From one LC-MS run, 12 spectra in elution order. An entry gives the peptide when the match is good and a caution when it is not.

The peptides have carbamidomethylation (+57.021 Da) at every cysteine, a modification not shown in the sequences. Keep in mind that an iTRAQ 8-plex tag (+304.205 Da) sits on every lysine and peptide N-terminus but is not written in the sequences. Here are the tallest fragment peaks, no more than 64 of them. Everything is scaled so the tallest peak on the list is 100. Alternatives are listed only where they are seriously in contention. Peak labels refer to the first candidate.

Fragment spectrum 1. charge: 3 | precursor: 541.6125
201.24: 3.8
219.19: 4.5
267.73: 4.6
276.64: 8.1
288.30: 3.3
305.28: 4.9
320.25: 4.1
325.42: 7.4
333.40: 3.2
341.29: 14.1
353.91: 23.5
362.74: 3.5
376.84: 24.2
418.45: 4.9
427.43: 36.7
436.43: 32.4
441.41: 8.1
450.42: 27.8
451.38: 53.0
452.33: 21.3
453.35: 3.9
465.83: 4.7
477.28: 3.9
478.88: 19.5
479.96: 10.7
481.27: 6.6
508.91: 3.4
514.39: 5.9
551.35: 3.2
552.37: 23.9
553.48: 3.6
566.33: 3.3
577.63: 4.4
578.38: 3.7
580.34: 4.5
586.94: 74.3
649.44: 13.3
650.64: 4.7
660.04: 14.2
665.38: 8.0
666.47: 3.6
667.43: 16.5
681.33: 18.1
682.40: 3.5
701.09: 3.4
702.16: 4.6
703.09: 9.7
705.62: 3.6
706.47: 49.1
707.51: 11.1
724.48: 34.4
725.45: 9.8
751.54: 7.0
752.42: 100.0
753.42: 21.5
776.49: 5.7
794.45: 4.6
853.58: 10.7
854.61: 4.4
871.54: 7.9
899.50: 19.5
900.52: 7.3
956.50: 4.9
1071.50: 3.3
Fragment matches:
| m/z | ion |
|---|---|
| 341.29 | b3^2+ |
| 353.91 | y4-H2O^2+ |
| 362.74 | y4^2+ |
| 376.84 | b4^2+ |
| 427.43 | y5-H2O^2+ |
| 436.43 | y5^2+ |
| 441.41 | b5-H2O^2+ |
| 450.42 | b5^2+ |
| 451.38 | y1 |
| 478.88 | b6^2+ |
| 552.37 | y2 |
| 553.48 | y2 M+1 |
| 566.33 | b2 |
| 649.44 | y3-H2O |
| 667.43 | y3 |
| 681.33 | b3 |
| 682.40 | b3 M+1 |
| 724.48 | y4 |
| 725.45 | y4 M+1 |
| 752.42 | b4 |
| 753.42 | b4 M+1 |
| 871.54 | y5 |
| 899.50 | b5 |
| 900.52 | b5 M+1 |
| 956.50 | b6 |
| 1071.50 | b7 |
Shortlist:
  M(ox)NDAFGDTK | confident

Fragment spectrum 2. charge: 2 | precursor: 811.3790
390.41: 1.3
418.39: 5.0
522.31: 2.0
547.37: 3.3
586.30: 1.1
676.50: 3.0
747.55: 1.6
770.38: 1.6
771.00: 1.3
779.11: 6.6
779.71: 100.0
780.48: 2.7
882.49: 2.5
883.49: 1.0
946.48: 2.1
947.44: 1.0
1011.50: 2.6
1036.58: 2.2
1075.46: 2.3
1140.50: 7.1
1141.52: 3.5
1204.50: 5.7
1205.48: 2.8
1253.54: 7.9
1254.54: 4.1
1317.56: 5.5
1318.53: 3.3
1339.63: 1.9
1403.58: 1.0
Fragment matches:
| m/z | ion |
|---|---|
| 390.41 | a1 |
| 418.39 | b1 |
| 547.37 | b2 |
| 586.30 | y4 |
| 676.50 | b3 |
| 747.55 | b4 |
| 946.48 | y7 |
| 947.44 | y7 M+1 |
| 1036.58 | b6 |
| 1075.46 | y8 |
| 1204.50 | y9 |
| 1205.48 | y9 M+1 |
Shortlist:
  IEEACEM(ox)YTR | probable

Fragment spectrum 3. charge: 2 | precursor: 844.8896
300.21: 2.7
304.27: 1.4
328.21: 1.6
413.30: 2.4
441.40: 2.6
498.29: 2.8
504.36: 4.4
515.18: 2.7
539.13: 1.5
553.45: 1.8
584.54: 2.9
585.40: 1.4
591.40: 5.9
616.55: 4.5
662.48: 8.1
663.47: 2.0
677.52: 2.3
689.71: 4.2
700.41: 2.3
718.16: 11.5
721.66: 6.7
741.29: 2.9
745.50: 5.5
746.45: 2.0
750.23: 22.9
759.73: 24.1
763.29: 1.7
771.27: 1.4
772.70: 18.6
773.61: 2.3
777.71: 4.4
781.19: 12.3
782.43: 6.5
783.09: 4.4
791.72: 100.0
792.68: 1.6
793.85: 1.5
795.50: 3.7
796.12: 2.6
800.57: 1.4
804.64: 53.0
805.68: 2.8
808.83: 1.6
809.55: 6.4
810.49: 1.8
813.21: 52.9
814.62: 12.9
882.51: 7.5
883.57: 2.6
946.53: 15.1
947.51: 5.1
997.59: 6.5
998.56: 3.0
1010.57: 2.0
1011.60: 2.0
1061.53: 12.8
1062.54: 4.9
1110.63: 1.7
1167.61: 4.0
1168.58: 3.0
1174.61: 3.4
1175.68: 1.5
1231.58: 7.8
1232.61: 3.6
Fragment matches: none made
Shortlist: not identified

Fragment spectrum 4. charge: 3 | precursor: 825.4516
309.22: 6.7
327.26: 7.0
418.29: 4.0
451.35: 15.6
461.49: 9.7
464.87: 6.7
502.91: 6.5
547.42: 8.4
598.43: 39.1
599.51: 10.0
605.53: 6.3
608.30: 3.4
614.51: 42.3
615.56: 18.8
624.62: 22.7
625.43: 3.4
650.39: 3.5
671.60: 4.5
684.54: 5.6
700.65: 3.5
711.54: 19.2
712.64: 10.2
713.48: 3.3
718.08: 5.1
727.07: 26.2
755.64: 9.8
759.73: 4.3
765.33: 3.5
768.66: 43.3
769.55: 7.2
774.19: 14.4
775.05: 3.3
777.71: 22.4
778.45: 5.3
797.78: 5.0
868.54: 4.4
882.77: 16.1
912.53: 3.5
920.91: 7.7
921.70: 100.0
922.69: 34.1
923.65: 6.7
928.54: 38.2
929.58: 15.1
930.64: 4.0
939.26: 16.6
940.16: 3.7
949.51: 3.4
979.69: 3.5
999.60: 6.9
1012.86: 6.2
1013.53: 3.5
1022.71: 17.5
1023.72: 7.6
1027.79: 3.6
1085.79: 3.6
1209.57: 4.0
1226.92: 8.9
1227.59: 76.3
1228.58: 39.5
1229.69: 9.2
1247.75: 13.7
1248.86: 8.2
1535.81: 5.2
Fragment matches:
| m/z | ion |
|---|---|
| 418.29 | b1 |
| 451.35 | y1 |
| 461.49 | y5^2+ |
| 464.87 | b5^2+ |
| 547.42 | b2 |
| 598.43 | y2 |
| 599.51 | y2 M+1 |
| 605.53 | b8-H2O^2+ |
| 614.51 | b8^2+ |
| 624.62 | y8^2+ |
| 684.54 | b3 |
| 711.54 | y3 |
| 712.64 | y3 M+1 |
| 718.08 | b10-H2O^2+ |
| 727.07 | b10^2+ |
| 768.66 | b11-H2O^2+ |
| 774.19 | y11^2+ |
| 777.71 | b11^2+ |
| 882.77 | b13^2+ |
| 921.70 | y5 |
| 922.69 | y5 M+1 |
| 928.54 | b5 |
| 929.58 | b5 M+1 |
| 939.26 | b14^2+ |
| 1022.71 | y6 |
| 1023.72 | y6 M+1 |
| 1209.57 | b8-H2O |
| 1227.59 | b8 |
| 1228.58 | b8 M+1 |
| 1247.75 | y8 |
| 1248.86 | y8 M+1 |
| 1535.81 | b11-H2O |
Shortlist:
  LEHEDPSDPQTPLIFK | confident

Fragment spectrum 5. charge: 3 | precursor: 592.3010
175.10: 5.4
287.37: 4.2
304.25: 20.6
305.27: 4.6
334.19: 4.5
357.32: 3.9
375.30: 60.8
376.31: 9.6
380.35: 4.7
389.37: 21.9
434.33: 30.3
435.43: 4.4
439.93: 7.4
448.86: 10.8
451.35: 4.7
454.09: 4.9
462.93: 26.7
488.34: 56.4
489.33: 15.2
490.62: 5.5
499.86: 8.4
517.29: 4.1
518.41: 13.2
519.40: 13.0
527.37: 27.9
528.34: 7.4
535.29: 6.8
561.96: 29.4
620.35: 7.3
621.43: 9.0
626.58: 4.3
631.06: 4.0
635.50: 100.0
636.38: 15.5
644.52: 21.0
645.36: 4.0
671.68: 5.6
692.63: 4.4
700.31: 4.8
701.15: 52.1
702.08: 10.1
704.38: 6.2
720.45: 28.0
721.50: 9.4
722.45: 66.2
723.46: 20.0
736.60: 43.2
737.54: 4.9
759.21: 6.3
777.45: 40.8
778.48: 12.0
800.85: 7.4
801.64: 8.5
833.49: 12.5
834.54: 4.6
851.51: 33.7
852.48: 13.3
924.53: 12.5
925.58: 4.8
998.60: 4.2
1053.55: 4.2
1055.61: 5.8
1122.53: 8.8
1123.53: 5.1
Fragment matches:
| m/z | ion |
|---|---|
| 175.10 | y1 |
| 304.25 | y2 |
| 357.32 | y3-H2O |
| 375.30 | y3 |
| 376.31 | y3 M+1 |
| 389.37 | b5^2+ |
| 434.33 | b1 |
| 435.43 | b1 M+1 |
| 462.93 | b6^2+ |
| 488.34 | y4 |
| 489.33 | y4 M+1 |
| 499.86 | y8^2+ |
| 517.29 | b2-H2O |
| 518.41 | b7-H2O^2+ |
| 527.37 | b7^2+ |
| 535.29 | b2 |
| 561.96 | b8-H2O^2+ |
| 635.50 | y5 |
| 636.38 | y5 M+1 |
| 644.52 | b9^2+ |
| 671.68 | y12^2+ |
| 701.15 | b10^2+ |
| 720.45 | b4 |
| 721.50 | b4 M+1 |
| 722.45 | y6 |
| 723.46 | y6 M+1 |
| 736.60 | b11^2+ |
| 777.45 | b5 |
| 778.48 | b5 M+1 |
| 833.49 | y7-H2O |
| 834.54 | y7-H2O M+1 |
| 851.51 | y7 |
| 852.48 | y7 M+1 |
| 924.53 | b6 |
| 925.58 | b6 M+1 |
| 998.60 | y8 |
| 1053.55 | b7 |
| 1055.61 | y9 |
| 1122.53 | b8-H2O |
| 1123.53 | b8-H2O M+1 |
Shortlist:
  ETGQGFESFLAER | confident

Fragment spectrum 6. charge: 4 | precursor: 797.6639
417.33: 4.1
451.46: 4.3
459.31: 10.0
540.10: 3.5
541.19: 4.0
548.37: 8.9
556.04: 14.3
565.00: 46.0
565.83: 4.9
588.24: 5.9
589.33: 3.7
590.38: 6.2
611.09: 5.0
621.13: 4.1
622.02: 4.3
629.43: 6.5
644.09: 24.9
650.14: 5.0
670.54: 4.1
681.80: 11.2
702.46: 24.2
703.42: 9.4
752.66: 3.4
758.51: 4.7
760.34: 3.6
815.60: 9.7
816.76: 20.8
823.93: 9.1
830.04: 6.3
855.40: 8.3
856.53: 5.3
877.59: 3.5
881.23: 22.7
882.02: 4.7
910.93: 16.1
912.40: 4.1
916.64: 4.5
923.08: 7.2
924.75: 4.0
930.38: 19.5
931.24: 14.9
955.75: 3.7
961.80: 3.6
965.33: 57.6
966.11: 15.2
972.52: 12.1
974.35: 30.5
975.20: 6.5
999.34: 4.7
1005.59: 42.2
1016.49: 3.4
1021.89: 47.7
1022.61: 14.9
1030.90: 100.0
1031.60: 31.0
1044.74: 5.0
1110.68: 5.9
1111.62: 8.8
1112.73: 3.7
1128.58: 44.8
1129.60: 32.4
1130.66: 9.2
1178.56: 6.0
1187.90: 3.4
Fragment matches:
| m/z | ion |
|---|---|
| 459.31 | y4 |
| 565.00 | y10^2+ |
| 590.38 | b3 |
| 702.46 | y6 |
| 703.42 | y6 M+1 |
| 758.51 | a5 |
| 815.60 | y7 |
| 816.76 | b12^2+ |
| 881.23 | b13^2+ |
| 916.64 | y8 |
| 930.38 | b14^2+ |
| 965.33 | b15-H2O^2+ |
| 974.35 | b15^2+ |
| 1021.89 | b16-H2O^2+ |
| 1030.90 | b16^2+ |
| 1031.60 | y9 |
| 1044.74 | y18^2+ |
| 1110.68 | y10-H2O |
| 1111.62 | y10-NH3 |
| 1112.73 | y10-NH3 M+1 |
| 1128.58 | y10 |
| 1129.60 | y10 M+1 |
Shortlist:
  NGNPVAENFRVEEVSLPDTINEGQVR | confident

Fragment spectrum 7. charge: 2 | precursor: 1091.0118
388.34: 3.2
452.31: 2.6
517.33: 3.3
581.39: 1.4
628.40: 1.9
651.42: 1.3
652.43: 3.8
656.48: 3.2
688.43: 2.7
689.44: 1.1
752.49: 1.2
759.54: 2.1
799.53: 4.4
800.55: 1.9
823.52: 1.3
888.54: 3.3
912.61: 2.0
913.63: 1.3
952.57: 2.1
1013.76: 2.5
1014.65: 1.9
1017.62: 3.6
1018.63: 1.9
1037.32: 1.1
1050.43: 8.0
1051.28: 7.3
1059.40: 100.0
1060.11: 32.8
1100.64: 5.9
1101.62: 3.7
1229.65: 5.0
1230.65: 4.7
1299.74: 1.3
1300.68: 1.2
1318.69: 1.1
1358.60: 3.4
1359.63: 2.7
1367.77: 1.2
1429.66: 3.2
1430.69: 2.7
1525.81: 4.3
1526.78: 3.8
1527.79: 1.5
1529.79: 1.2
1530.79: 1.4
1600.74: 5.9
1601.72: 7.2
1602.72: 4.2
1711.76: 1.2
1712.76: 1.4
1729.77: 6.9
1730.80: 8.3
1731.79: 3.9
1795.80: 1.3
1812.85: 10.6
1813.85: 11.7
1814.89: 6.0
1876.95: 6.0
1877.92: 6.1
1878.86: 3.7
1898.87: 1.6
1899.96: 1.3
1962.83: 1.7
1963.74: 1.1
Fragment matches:
| m/z | ion |
|---|---|
| 452.31 | b1 |
| 652.43 | y5 |
| 799.53 | y6 |
| 800.55 | y6 M+1 |
| 912.61 | y7 |
| 913.63 | y7 M+1 |
| 952.57 | b6 |
| 1013.76 | y8 |
| 1014.65 | y8 M+1 |
| 1100.64 | y9 |
| 1101.62 | y9 M+1 |
| 1229.65 | y10 |
| 1230.65 | y10 M+1 |
| 1358.60 | y11 |
| 1359.63 | y11 M+1 |
| 1429.66 | y12 |
| 1430.69 | y12 M+1 |
| 1525.81 | y13-H2O |
| 1529.79 | b11 |
| 1600.74 | y14 |
| 1601.72 | y14 M+1 |
| 1729.77 | y15 |
| 1730.80 | y15 M+1 |
Shortlist:
  M(ox)EGNAEESTLFCFAVR | probable

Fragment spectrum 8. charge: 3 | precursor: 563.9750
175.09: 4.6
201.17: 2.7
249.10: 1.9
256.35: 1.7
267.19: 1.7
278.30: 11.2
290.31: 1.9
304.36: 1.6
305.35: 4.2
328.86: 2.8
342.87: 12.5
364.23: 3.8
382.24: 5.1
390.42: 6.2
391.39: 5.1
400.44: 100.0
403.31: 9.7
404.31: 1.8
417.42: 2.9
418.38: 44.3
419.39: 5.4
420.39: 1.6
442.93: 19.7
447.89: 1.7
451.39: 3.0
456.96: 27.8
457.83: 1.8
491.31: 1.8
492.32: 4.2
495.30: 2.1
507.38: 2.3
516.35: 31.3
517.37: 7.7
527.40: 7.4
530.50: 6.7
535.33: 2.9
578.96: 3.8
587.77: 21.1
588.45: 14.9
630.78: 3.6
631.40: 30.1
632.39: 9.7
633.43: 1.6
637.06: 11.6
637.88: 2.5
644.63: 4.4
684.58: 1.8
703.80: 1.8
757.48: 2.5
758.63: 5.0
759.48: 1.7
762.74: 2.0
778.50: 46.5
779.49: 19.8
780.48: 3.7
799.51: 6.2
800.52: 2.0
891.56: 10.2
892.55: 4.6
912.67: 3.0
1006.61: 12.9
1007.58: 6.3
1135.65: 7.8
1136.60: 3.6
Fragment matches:
| m/z | ion |
|---|---|
| 175.09 | y1 |
| 278.30 | b2^2+ |
| 342.87 | b3^2+ |
| 390.42 | a1 |
| 400.44 | b4^2+ |
| 403.31 | y3 |
| 404.31 | y3 M+1 |
| 418.38 | b1 |
| 419.39 | b1 M+1 |
| 456.96 | b5^2+ |
| 516.35 | y4 |
| 517.37 | y4 M+1 |
| 527.40 | a2 |
| 530.50 | b6^2+ |
| 578.96 | b7-H2O^2+ |
| 587.77 | b7^2+ |
| 631.40 | y5 |
| 632.39 | y5 M+1 |
| 637.06 | y10^2+ |
| 644.63 | b8^2+ |
| 758.63 | b10^2+ |
| 778.50 | y6 |
| 779.49 | y6 M+1 |
| 799.51 | b4 |
| 800.52 | b4 M+1 |
| 891.56 | y7 |
| 892.55 | y7 M+1 |
| 912.67 | b5 |
| 1006.61 | y8 |
| 1007.58 | y8 M+1 |
| 1135.65 | y9 |
| 1136.60 | y9 M+1 |
Shortlist:
  IHEDIFDIIDR | confident

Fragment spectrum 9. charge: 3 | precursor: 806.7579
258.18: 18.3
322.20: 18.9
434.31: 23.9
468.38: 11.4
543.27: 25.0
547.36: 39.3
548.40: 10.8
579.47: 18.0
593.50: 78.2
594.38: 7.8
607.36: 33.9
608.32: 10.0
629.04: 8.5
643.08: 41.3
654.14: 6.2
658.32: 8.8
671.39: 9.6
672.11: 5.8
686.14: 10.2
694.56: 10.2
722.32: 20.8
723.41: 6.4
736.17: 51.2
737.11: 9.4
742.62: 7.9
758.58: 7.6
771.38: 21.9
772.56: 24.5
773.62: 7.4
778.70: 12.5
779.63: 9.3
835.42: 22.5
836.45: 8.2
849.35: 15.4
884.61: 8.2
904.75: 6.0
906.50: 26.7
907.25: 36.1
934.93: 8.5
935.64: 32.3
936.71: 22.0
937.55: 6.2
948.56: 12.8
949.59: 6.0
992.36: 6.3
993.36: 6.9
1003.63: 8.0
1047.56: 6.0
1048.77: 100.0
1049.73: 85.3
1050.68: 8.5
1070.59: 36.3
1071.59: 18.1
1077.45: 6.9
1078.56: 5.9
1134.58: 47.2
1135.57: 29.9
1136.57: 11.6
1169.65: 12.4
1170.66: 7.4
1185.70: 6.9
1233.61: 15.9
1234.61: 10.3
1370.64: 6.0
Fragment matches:
| m/z | ion |
|---|---|
| 322.20 | y2 |
| 434.31 | b1 |
| 468.38 | b5^2+ |
| 547.36 | b2 |
| 548.40 | b2 M+1 |
| 593.50 | b7^2+ |
| 607.36 | y5 |
| 608.32 | y5 M+1 |
| 643.08 | b8^2+ |
| 671.39 | b9^2+ |
| 686.14 | y12^2+ |
| 722.32 | y6 |
| 723.41 | y6 M+1 |
| 736.17 | b10^2+ |
| 742.62 | y13^2+ |
| 772.56 | b4 |
| 773.62 | b4 M+1 |
| 835.42 | y7 |
| 836.45 | y7 M+1 |
| 849.35 | b12^2+ |
| 906.50 | b13^2+ |
| 934.93 | b14^2+ |
| 948.56 | y8 |
| 949.59 | y8 M+1 |
| 993.36 | y17^2+ |
| 1048.77 | b6 or b16^2+ |
| 1077.45 | y9 |
| 1078.56 | y9 M+1 |
| 1134.58 | y10 |
| 1135.57 | y10 M+1 |
| 1185.70 | b7 |
| 1233.61 | y11 |
| 1234.61 | y11 M+1 |
| 1370.64 | y12 |
Shortlist:
  EIPQYLHVGEIIDGIDM(ox)R | confident

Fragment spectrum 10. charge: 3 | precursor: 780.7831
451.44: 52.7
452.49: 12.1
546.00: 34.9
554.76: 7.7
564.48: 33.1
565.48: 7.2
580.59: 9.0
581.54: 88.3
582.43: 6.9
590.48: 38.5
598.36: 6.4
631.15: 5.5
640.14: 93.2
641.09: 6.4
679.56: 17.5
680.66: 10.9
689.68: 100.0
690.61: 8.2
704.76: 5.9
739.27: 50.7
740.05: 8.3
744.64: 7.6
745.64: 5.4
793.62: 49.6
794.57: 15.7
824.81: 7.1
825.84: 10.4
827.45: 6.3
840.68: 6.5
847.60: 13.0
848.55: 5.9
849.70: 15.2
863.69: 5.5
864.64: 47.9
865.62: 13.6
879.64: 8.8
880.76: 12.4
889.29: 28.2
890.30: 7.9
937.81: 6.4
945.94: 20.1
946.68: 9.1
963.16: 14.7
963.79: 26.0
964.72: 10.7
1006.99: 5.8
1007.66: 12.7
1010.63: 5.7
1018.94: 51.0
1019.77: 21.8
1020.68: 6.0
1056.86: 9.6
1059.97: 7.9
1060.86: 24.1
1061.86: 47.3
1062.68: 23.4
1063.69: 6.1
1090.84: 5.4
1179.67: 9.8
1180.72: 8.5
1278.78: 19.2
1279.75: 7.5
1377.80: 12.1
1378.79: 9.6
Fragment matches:
| m/z | ion |
|---|---|
| 451.44 | y1 |
| 564.48 | y2 |
| 565.48 | y2 M+1 |
| 580.59 | b2 |
| 581.54 | y8^2+ |
| 590.48 | b8^2+ |
| 631.15 | b9-H2O^2+ |
| 640.14 | b9^2+ |
| 679.56 | y3 |
| 689.68 | b10^2+ |
| 739.27 | b11^2+ |
| 793.62 | y4 |
| 794.57 | y4 M+1 |
| 847.60 | y5-NH3 |
| 848.55 | y5-NH3 M+1 |
| 864.64 | y5 |
| 865.62 | y5 M+1 |
| 879.64 | b5 |
| 889.29 | b14^2+ |
| 945.94 | b15^2+ |
| 946.68 | y6-NH3 |
| 963.79 | y6 |
| 964.72 | y6 M+1 |
| 1007.66 | b6 |
| 1179.67 | b8 |
| 1180.72 | b8 M+1 |
| 1278.78 | b9 |
| 1279.75 | b9 M+1 |
| 1377.80 | b10 |
| 1378.79 | b10 M+1 |
Shortlist:
  FQADLQTAVVVANDIK | confident

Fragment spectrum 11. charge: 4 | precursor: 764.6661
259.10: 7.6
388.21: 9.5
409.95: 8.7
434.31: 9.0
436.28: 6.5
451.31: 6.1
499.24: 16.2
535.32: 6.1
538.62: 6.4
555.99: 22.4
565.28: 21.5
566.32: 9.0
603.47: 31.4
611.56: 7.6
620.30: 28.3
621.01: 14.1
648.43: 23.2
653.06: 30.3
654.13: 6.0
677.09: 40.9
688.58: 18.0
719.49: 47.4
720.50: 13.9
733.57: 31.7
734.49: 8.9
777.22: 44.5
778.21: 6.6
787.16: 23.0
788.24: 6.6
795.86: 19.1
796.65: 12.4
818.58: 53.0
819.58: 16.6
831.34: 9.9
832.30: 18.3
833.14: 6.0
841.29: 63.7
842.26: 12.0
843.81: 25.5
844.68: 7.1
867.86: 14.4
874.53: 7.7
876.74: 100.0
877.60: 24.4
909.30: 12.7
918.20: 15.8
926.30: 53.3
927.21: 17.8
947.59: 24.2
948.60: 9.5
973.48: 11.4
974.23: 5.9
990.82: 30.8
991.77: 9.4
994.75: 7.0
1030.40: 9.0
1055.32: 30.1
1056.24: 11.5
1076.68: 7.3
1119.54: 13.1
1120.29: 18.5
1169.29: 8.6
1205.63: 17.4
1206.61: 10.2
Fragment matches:
| m/z | ion |
|---|---|
| 259.10 | y2-NH3 |
| 409.95 | b5^2+ |
| 434.31 | b1 |
| 436.28 | y3 |
| 535.32 | b2 |
| 555.99 | y6^2+ |
| 565.28 | y4 |
| 566.32 | y4 M+1 |
| 603.47 | b8^2+ |
| 648.43 | b3 |
| 653.06 | b9^2+ |
| 677.09 | y8^2+ |
| 688.58 | b10^2+ |
| 719.49 | b4 |
| 720.50 | b4 M+1 |
| 733.57 | y9^2+ |
| 777.22 | y10^2+ |
| 787.16 | b12-H2O^2+ |
| 795.86 | b12^2+ |
| 818.58 | b5 |
| 819.58 | b5 M+1 |
| 841.29 | y11^2+ or y19^3+ |
| 876.74 | y12^2+ |
| 909.30 | b14^2+ |
| 926.30 | y13^2+ |
| 947.59 | b6 |
| 948.60 | b6 M+1 |
| 973.48 | b15^2+ |
| 990.82 | y14^2+ |
| 1030.40 | b16^2+ |
| 1055.32 | y15^2+ |
| 1076.68 | b7 |
| 1119.54 | y16^2+ |
| 1169.29 | y17^2+ |
| 1205.63 | b8 |
| 1206.61 | b8 M+1 |
Shortlist:
  ETLAVEEEVAQSLLELKECTR | confident

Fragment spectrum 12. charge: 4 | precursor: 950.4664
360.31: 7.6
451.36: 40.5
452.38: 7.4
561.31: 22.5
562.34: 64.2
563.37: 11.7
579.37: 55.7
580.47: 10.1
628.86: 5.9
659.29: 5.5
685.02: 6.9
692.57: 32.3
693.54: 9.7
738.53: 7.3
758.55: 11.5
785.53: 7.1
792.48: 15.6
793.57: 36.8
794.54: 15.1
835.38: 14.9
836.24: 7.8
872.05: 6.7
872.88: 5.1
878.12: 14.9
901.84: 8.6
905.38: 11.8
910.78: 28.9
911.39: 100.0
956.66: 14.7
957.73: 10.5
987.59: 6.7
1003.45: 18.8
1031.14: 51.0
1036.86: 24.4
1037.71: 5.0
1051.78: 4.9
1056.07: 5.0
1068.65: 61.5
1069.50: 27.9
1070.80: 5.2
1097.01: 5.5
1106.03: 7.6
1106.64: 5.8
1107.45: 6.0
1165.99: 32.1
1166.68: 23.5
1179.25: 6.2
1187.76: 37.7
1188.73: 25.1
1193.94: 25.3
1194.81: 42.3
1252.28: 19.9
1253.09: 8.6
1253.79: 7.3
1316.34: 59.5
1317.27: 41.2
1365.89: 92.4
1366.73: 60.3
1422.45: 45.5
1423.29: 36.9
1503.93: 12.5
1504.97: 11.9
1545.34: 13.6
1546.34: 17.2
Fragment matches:
| m/z | ion |
|---|---|
| 451.36 | y1 |
| 452.38 | y1 M+1 |
| 561.31 | y2-H2O |
| 562.34 | y2-NH3 |
| 563.37 | y2-NH3 M+1 |
| 579.37 | y2 |
| 580.47 | y2 M+1 |
| 692.57 | y3 |
| 693.54 | y3 M+1 |
| 758.55 | b9^2+ |
| 785.53 | b4 |
| 793.57 | y4 |
| 794.54 | y4 M+1 |
| 956.66 | y5 |
| 957.73 | y5 M+1 |
| 1051.78 | y6-H2O |
| 1097.01 | b15-H2O^2+ |
| 1106.03 | b15^2+ |
| 1187.76 | b16^2+ |
| 1252.28 | b17^2+ |
| 1316.34 | b18^2+ |
| 1365.89 | b19^2+ |
| 1422.45 | b20^2+ |
| 1503.93 | b21^2+ |
| 1545.34 | b22-H2O^2+ |
Shortlist:
  TDTYYCM(ox)LFNDEVHTYEQVIYTLQK | probable

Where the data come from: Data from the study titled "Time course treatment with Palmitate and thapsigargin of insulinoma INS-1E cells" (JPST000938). The sample analysed here came from Rattus rattus. Sample details: material: INS-1E insulinoma cells; strain: INS-1E. Proteins were proteolysed with trypsin. Mass spectrometer: LTQ Orbitrap Velos. Fragmentation method: CID. Expect fragment mass errors of up to 0.5 m/z.